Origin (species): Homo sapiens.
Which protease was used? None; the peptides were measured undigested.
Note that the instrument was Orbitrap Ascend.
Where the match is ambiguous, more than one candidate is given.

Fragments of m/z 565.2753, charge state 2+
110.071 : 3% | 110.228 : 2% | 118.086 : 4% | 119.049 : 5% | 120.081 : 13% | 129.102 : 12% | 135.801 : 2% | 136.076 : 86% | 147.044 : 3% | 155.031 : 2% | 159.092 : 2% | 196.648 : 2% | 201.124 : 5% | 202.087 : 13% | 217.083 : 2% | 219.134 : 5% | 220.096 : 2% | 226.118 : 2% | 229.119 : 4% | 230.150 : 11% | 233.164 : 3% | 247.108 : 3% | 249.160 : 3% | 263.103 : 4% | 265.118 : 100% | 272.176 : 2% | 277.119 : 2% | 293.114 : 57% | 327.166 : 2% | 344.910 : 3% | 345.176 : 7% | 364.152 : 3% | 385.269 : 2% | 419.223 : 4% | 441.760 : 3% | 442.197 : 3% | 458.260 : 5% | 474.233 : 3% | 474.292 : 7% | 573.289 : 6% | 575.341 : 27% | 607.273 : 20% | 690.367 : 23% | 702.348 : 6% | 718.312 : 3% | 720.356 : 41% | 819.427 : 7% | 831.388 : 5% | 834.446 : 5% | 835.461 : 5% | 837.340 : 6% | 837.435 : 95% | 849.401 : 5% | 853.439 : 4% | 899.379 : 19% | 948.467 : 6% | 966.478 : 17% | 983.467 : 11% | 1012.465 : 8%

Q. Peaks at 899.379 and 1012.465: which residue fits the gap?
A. The step is 113.086; leucine or isoleucine (L/I) has residue mass 113.084 and matches it.

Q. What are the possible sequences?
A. YEFDTKDLV
Certainty: confident

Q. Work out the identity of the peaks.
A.
y1 118.086
immonium F 120.081
immonium Y 136.076
int DL-CO 201.124
int DT 217.083
int DL 229.119
int TK 230.150
int FD 263.103
a2 265.118
int EF 277.119
b2 293.114
int DTK-H2O 327.166
int DTK 345.176
int FDT 364.152
y7++ 419.223
int TKDL 458.260
y4 474.292
y5 575.341
y6 690.367
y7-H2O 819.427
y7 837.435
b7 899.379
y8-H2O 948.467
y8 966.478
b8 1012.465

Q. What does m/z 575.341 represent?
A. The ion y5 gives the peak at m/z 575.341; it corresponds to the last 5 residues (TKDLV), charge 1+.

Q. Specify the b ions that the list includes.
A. b2, b7 and b8.

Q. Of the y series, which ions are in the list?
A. y1, y4, y5, y6, y7 and y8.

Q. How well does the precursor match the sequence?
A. Calc. m/z 565.2742, error +1.9 ppm.